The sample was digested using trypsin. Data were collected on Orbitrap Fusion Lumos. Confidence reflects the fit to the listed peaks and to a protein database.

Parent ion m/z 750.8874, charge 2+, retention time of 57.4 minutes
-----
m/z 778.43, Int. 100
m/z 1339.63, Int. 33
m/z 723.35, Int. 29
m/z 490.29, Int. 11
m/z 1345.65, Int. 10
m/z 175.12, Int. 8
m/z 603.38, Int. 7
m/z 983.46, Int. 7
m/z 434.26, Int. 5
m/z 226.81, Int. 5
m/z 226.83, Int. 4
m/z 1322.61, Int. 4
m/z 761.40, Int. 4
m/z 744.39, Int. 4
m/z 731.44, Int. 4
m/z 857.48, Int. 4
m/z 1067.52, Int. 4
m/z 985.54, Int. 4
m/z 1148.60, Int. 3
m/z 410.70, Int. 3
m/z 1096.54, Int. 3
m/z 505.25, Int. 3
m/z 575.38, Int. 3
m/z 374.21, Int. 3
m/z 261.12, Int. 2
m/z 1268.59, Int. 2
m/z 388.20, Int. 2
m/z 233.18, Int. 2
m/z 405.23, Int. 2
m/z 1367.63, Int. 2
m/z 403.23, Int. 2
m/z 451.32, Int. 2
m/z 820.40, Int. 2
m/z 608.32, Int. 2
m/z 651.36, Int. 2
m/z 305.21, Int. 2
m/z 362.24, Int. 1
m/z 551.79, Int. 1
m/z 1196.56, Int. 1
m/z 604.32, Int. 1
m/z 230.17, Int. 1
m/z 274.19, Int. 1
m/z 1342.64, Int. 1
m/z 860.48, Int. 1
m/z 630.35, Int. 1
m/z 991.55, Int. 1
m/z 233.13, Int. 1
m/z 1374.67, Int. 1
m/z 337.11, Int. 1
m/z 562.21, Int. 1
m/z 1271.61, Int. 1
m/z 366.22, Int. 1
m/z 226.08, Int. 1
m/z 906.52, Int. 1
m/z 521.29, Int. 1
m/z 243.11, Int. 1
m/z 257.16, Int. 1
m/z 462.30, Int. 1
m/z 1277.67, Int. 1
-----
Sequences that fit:
1. (tmtpro)-Q(deam)SSDPYIMVR, probability 99%
Molecular formula: C59[13C]7H106N14[15N]2O21S
Calculated mass: 1499.7615 Da
Precursor error: -0.8 ppm
Bonds covered: 9 of 9
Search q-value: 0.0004
Ion assignments: 175.12 is y1; 274.19 is y2; 405.23 is y3; 778.43 is y6; 1067.52 is y9; 434.26 is b1; 521.29 is b2; 608.32 is b3; 723.35 is b4; 820.40 is b5; 983.46 is b6; 1096.54 is b7; 257.16 is y2-NH3; 388.20 is y3-NH3; 761.40 is y6-NH3; 233.13 is int PY-CO; 261.12 is int PY; 374.21 is int PYI; 505.25 is int PYIM; 604.32 is int PYIMV; 305.21 is whole tag